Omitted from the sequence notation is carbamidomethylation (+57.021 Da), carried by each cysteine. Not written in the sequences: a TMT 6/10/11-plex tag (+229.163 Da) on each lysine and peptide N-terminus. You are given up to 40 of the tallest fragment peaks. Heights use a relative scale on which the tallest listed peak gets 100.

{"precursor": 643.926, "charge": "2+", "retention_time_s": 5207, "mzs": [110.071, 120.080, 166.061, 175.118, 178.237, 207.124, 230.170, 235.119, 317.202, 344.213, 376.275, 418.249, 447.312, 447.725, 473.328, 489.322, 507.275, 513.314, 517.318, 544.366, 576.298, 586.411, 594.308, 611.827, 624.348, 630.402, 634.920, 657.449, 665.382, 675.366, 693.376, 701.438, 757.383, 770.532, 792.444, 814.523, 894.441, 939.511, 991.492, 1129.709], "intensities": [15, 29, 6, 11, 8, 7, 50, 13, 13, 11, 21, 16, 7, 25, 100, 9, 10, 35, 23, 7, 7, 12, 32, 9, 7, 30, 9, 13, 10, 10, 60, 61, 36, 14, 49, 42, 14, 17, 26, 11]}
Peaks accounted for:
y1 376.28
y2 473.33
y3 586.41
y4 657.45
y5 770.53
b1 317.20
b2 418.25
b3 517.32
b4 630.40
b5 701.44
b6 814.52
a3 489.32
parent-H2O 2+ 634.92
tag ion 230.17
Peptide call: STVLAIPK
Confidence: 0.99
Alternatives: n/a
PTMs: only the fixed ones
Bond coverage: 7 of 7
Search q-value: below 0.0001
Order not shown by the fragments: none
Likely interfering peptide: NYSVVFPHDEPLAGR, 3+, precursor 644.01. Ions: y1 175.12, b2 507.28, y5 513.31, b3 594.31, b4 693.38, y7 757.38, b5 792.44, y8 894.44, b6 939.51, y9 991.49

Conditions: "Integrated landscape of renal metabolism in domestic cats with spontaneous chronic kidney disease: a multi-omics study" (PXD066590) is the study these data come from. Sample organism: Felis catus. Recorded for this sample: material: kidney cortex. Peptides were produced with trypsin as the protease. Instrument = Orbitrap Fusion Lumos.